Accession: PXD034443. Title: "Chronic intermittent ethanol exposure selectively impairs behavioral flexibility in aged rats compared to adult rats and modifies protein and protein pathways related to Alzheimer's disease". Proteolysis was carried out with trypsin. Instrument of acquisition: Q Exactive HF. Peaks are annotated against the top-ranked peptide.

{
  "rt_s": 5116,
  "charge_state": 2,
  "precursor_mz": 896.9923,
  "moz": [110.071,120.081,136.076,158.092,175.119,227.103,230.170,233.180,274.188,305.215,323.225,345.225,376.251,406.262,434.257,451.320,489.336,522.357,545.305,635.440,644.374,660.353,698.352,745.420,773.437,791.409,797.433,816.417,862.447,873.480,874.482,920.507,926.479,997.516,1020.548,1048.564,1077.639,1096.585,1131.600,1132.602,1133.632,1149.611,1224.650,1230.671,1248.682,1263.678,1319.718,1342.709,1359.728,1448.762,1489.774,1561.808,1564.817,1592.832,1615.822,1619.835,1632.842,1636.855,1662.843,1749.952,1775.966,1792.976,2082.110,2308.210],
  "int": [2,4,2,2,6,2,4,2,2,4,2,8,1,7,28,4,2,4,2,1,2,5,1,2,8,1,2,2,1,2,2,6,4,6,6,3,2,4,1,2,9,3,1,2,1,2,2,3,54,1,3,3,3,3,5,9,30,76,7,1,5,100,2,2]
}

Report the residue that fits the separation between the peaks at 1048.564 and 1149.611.
With a residue mass of 101.048, threonine (T) matches the gap of 101.047.

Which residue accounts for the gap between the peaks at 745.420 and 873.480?
Difference 128.060, in line with glutamine (Q) (residue mass 128.059).

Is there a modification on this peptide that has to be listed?
Yes, as follows: a TMTpro tag on the N-terminus.

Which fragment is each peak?
y1 (175.119) | y3 (345.225) | y5 (545.305) | y6 (644.374) | y7 (745.420) | y8 (873.480) | y9 (1020.548) | y10 (1133.632) | y12 (1359.728) | b1 (434.257) | b3 (660.353) | b4 (773.437) | b5 (920.507) | b6 (1048.564) | b7 (1149.611) | b8 (1248.682) | b9 (1319.718) | b10 (1448.762) | y1-NH3 (158.092) | y12-NH3 (1342.709) | b7-H2O (1131.600) | b8-H2O (1230.671) | a1 (406.262) | prec (1792.976) | Imm-F (120.081) | cleaved tag (305.215) | y8 iso1 (874.482)

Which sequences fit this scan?
* [TMTpro]-EPELFQTVAEGLR, confident, 99%

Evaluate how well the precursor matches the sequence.
Expected m/z 896.9919; deviation +0.5 ppm.

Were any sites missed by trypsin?
It has none.